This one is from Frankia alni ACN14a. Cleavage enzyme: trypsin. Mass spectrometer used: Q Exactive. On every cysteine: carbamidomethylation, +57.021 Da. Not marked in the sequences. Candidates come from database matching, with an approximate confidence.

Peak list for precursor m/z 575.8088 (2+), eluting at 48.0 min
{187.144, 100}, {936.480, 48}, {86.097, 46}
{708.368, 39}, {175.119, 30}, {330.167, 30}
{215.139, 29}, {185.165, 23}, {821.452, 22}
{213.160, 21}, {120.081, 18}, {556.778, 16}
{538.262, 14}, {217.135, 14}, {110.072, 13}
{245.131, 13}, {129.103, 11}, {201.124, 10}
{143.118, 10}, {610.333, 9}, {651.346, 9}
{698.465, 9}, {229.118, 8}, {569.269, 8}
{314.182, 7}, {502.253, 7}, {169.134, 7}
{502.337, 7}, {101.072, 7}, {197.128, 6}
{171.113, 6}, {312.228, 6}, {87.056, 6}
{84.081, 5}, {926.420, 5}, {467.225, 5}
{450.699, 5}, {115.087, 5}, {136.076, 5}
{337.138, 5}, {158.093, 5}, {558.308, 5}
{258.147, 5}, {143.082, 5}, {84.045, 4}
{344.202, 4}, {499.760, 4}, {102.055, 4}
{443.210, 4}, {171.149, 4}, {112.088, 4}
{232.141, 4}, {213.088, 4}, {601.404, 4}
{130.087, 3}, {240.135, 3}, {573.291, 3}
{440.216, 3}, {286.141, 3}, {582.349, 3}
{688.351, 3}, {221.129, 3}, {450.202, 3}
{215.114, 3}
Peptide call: TLDLGLAYER
Est. probability: 99%
Alternatives: -
PTMs: none; Elemental formula: C51H83N13O17; Monoisotopic mass: 1149.6030 Da; Explained intensity: 60%; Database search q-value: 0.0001; From protein: PadR family transcriptional regulator (FRAAL6216, Q0RCI5); Location: 153-162; Taxon: Frankia alni; Residues whose order the peaks leave open: T1-L2, Y8-E9
Annotation: 175.119 y1 | 467.225 y3 | 538.262 y4 | 651.346 y5 | 708.368 y6 | 821.452 y7 | 936.480 y8 | 215.139 b2 | 330.167 b3 | 158.093 y1-NH3 | 450.202 y3-NH3 | 197.128 b2-H2O | 187.144 a2 | 143.118 int(LG-CO) | 171.113 int(LG) | 201.124 int(LD-CO) | 229.118 int(LD) | 286.141 int(DLG) | 84.045 immonium E-H2O | 86.097 immonium L/I | 102.055 immonium E | 112.088 immonium R-NH3 | 136.076 immonium Y